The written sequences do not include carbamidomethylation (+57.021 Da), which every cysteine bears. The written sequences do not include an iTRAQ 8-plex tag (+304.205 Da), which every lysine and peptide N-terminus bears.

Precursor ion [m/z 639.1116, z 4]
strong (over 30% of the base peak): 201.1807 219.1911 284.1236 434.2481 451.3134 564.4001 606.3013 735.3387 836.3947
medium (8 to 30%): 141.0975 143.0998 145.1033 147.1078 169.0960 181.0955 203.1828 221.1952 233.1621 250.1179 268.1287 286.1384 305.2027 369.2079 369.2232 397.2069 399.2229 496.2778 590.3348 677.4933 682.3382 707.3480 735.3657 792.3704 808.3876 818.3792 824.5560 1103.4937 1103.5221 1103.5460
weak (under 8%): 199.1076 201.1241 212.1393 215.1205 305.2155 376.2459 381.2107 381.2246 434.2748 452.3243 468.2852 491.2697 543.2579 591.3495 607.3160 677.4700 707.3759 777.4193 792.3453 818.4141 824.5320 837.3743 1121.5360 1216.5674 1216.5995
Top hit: EGDETPTSIPADIVFIIK
Confidence: 0.99
Mods: only the fixed ones | Molecular formula: C102[13C]14H189N25[15N]2O36 | Error: -1.0 ppm | Explained intensity: 56% | Cleavages seen: 10 of 17 | Residues the ladder does not order: P6-S8, I9-V14
Peaks accounted for:
- 284.1236: PAD internal
- 451.3134: y1
- 606.3013: b3
- 836.3947: b5
- 564.4001: y2
- 434.2481: b1
- 735.3387: b4
- 397.2069: IPAD internal
- 818.3792: b5-18
- 268.1287: PTS-18 internal
- 1103.5221: b8-18
- 677.4933: y3
- 824.5560: y4
- 707.3480: a4
- 399.2229: PTSI internal
- 496.2778: PTSIP internal
- 286.1384: PTS internal
- 491.2697: b2
- 1216.5995: b9-18
- 1121.5360: b8

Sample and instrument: Sample origin: Felis catus. Experimental condition: time: 7 days post-infection. For digestion, trypsin was used. Note that the instrument was TripleTOF 5600.